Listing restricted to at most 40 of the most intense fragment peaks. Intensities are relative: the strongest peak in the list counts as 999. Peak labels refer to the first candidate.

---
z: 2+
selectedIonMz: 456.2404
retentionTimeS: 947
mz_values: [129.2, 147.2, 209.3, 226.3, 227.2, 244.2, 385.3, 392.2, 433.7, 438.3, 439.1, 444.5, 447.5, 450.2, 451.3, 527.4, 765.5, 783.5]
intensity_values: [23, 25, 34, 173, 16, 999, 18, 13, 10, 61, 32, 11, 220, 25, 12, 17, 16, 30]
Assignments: parent-H2O 2+ 447.5 | b2 226.3 | b2-NH3 209.3 | y6 783.5 | y1 147.2 | y1-H2O 129.2 | y3 385.3 | b4 527.4
Candidate: KPWDHTK (fairly confident)
Modified residues: none
Monoisotopic mass: 910.4661 Da
Precursor mass error: +0.2 ppm
Bonds covered: 4 of 6
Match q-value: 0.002
Protein's organism: Mus musculus
Observed mass: 910.466 Da
Residues the ladder does not order: W3-D4, H5-T6

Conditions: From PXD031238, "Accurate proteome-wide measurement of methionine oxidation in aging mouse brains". Sampled organism(s): Mus musculus. Peptides were produced with trypsin as the protease. Note that the data were acquired on Orbitrap Fusion Lumos with CID fragmentation. Low-resolution MS/MS; allow 0.5 m/z on fragment masses.